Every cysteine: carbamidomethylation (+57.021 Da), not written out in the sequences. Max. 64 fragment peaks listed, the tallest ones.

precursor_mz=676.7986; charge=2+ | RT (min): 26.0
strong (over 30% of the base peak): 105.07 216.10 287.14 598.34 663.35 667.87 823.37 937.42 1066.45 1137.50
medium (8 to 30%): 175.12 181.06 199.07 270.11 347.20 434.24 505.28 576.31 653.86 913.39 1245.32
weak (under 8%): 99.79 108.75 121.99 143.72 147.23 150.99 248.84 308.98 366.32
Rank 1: SQAENCSAASATR [0.99]
Monoisotopic mass: 1351.5786 Da
Precursor error: +3.0 ppm
Explained intensity: 63%
Backbone bonds with an ion: 10 of 12
Species: Mus musculus
Observed mass: 1351.583 Da
Annotation: 175.12 -> y1, 347.20 -> y3, 434.24 -> y4, 505.28 -> y5, 576.31 -> y6, 663.35 -> y7, 823.37 -> y8, 937.42 -> y9, 1137.50 -> y11, 216.10 -> b2, 287.14 -> b3, 199.07 -> b2-NH3, 270.11 -> b3-NH3

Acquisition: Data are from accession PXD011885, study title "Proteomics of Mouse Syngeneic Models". Source organism: Mus musculus. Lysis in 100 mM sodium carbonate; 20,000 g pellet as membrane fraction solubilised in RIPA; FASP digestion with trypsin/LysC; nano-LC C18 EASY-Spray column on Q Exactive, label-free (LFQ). Cleaved with trypsin. Fragmentation by HCD; spectra measured on Q Exactive.